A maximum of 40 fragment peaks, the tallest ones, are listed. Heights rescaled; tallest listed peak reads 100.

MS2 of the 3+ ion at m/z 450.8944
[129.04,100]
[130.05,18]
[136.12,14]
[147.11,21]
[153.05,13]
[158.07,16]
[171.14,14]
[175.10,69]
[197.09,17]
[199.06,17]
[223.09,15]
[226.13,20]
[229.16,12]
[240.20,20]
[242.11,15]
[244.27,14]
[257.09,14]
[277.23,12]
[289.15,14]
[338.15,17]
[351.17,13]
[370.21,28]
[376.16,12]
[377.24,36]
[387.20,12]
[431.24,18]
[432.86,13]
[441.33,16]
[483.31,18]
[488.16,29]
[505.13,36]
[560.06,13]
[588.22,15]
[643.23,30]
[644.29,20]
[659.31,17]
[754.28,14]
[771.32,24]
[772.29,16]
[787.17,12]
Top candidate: KQILESM[Oxidation]QSDR
Estimated confidence: 99%
Modified residues: oxidation on M7 | Monoisotopic mass: 1349.6609 Da | Precursor mass error: +0.3 ppm | Explained intensity: 44% | Bonds covered: 5 of 10 | Protein match: Golgin subfamily A member 2 (Golga2, Q62839) | Position in protein: 522-532 | Precursor neutral mass: 1349.661 Da | Residues the ladder does not order: K1-Q2, E5-M7, S9-D10
Peak annotations:
mz,ion
129.04,b2^2
158.07,y1-NH3
175.10,y1
229.16,a2
242.11,b4^2
257.09,b2
370.21,b3 or y6^2
377.24,y3
483.31,b4
488.16,y4-NH3 or b8^2
505.13,y4

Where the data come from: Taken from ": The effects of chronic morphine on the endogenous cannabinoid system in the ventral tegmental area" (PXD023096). The specimen is from Rattus norvegicus. The sample: strain: Sprague Dawley; material: ventral tegmental area tissue; extract: RIPA lysate, SDS-PAGE in-gel trypsin digest. Note that the instrument was Orbitrap Fusion Lumos. Fragment tolerance: 0.5 m/z.